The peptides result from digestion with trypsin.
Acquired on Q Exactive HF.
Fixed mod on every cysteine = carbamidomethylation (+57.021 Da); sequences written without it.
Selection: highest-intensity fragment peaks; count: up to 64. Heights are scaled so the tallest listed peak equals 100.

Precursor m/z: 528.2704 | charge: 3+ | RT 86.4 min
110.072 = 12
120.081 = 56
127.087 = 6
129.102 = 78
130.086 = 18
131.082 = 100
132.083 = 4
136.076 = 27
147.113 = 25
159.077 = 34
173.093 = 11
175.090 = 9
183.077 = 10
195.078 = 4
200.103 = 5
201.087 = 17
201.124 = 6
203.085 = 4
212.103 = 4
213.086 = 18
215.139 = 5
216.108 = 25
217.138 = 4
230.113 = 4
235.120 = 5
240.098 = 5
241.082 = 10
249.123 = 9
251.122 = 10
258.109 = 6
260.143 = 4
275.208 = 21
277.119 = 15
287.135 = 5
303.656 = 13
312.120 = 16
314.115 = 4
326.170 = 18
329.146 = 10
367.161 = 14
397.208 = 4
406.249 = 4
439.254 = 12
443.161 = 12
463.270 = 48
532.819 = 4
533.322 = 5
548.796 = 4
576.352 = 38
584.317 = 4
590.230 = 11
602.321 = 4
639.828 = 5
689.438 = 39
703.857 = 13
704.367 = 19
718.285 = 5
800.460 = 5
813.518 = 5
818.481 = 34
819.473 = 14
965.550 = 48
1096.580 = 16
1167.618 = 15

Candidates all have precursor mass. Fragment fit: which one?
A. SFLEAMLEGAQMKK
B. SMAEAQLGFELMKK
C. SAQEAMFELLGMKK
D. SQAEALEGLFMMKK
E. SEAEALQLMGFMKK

C. Matched ions (b and y): 3 for A, 4 for B, 14 for C, 8 for D and 3 for E.

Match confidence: 0.99
Explained peaks:
120.08	F immonium
129.10	y1-H2O
130.09	y1-NH3
131.08	a2
147.11	y1
159.08	b2
173.09	internal EA-CO
175.09	internal AM-CO
183.08	internal EA-H2O
200.10	internal AQ
201.09	internal EA
203.09	internal AM
230.11	internal QE-CO
240.10	internal QE-H2O
249.12	internal FE-CO
258.11	internal QE
260.14	internal MK
275.21	y2
277.12	internal FE
287.14	b3
329.15	internal AQE
406.25	y3
463.27	y4
548.80	y9++
576.35	y5
584.32	y10++
639.83	y11-H2O++
689.44	y6
703.86	y12-H2O++
818.48	y7
965.55	y8
1096.58	y9
1167.62	y10